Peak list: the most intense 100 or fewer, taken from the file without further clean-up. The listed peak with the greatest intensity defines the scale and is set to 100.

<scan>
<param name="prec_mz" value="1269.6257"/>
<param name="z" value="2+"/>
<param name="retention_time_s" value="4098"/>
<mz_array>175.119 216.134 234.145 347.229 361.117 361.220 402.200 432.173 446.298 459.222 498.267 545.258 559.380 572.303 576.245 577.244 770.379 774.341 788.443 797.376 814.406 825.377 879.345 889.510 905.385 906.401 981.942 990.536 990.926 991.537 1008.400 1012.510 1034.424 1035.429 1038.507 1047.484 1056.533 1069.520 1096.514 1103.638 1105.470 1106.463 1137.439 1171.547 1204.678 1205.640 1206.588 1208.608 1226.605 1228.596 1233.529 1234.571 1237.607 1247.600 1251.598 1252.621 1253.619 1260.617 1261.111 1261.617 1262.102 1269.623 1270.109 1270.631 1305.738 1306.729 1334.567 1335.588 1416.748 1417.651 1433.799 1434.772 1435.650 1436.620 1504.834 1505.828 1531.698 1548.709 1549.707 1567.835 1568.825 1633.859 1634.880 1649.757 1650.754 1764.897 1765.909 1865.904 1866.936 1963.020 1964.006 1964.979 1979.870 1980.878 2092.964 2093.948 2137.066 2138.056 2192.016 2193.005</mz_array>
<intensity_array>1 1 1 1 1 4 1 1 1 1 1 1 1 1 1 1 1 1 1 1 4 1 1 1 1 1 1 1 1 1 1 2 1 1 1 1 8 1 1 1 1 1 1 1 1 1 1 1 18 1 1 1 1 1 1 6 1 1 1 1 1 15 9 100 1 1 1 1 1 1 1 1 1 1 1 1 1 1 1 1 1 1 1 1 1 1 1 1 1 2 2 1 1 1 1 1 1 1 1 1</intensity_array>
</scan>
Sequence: SKADC(pam)PTMEAQTTLTTNDIVISK (confidence 90%)
Mods: propionamide on C5
Precursor mass error: +0.6 ppm
Matched intensity: 22%
Backbone bonds with an ion: 17 of 22
Source protein: Protein Red (IK, Q13123)
Organism: Homo sapiens
Precursor neutral mass: 2537.237 Da
Stretches of unproven order: S1-K2, A3-D4, P6-T7, N17-D18, S22-K23
Interpreted peaks: 234.15: y2, 347.23: y3, 446.30: y4, 559.38: y5, 788.44: y7, 889.51: y8, 990.54: y9, 1103.64: y10, 1204.68: y11, 1305.74: y12, 1433.80: y13, 1504.83: y14, 1633.86: y15, 1764.90: y16, 1963.02: y18, 2137.07: y19, 216.13: b2, 402.20: b4, 576.25: b5, 774.34: b7, 905.39: b8, 1034.42: b9, 1105.47: b10, 1233.53: b11, 1334.57: b12, 1548.71: b14, 1649.76: b15, 825.38: b15²⁺, 1979.87: b18, 2092.96: b19, 2192.02: b20, 1096.51: b20²⁺, 1416.75: y13-NH3, 1531.70: b14-NH3, 981.94: b18-NH3²⁺, 1260.62: prec-H2O²⁺, 1269.62: prec²⁺, 361.12: internal ADC(pam), 432.17: internal TTND, 577.24: b5+i, 991.54: y9+i, 1035.43: b9+i, 1261.11: prec-H2O²⁺+i, 1261.62: prec-H2O²⁺+2i, 1505.83: y14+i, 1549.71: b14+i, 1650.75: b15+i, 1765.91: y16+i, 1980.88: b18+i, 2138.06: y19+i, 2193.01: b20+i

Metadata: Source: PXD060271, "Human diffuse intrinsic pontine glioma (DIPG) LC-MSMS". The sample was obtained from Homo sapiens. The sample: material: cells; extract: anti-Flag immunoprecipitation. Digestion of the proteins employed trypsin. Acquisition: HCD on Q Exactive HF.